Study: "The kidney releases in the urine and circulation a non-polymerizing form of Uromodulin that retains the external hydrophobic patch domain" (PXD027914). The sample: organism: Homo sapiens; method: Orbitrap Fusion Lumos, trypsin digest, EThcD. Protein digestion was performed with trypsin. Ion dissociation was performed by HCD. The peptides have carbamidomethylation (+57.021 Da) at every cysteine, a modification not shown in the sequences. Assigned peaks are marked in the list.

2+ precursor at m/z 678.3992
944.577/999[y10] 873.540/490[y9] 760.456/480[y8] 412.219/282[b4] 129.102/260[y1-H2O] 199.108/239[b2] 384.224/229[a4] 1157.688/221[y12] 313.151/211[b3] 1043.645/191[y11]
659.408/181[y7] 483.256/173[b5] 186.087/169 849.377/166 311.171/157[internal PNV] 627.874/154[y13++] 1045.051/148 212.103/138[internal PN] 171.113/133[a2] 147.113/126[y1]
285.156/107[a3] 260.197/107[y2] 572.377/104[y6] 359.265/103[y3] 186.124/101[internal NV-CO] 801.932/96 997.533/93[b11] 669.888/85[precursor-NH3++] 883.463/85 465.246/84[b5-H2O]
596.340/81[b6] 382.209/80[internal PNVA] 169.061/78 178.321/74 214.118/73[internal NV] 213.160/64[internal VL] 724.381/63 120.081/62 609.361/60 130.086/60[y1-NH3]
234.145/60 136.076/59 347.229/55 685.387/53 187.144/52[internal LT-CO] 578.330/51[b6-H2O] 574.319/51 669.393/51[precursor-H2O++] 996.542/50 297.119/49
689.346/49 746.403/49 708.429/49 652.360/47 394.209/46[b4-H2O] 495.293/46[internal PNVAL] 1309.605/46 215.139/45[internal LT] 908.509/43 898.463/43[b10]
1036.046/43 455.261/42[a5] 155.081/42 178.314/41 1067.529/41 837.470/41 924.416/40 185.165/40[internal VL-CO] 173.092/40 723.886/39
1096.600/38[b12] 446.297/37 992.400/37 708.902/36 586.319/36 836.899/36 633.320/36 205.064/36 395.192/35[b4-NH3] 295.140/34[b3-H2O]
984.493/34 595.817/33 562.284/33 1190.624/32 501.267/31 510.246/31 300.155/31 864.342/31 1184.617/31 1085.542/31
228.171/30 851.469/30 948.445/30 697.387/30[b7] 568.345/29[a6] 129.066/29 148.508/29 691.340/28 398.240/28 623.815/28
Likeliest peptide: TPNVALTSGGVVLK 99%
Formula: C60H106N16O19
Share of listed intensity explained: 70%
Bonds covered: 12 of 13
Order not fixed by the main ion series: none
Likely co-fragmented peptide: GQVLVKPGSVKPHTTFEAEVYVLSK (4+, m/z 679.13): b2 186.087, y2 234.145, y3 347.229, b4 398.240, y4 446.297, y5 609.361, y6 708.429, y7 837.470, y8 908.509, y10 1184.617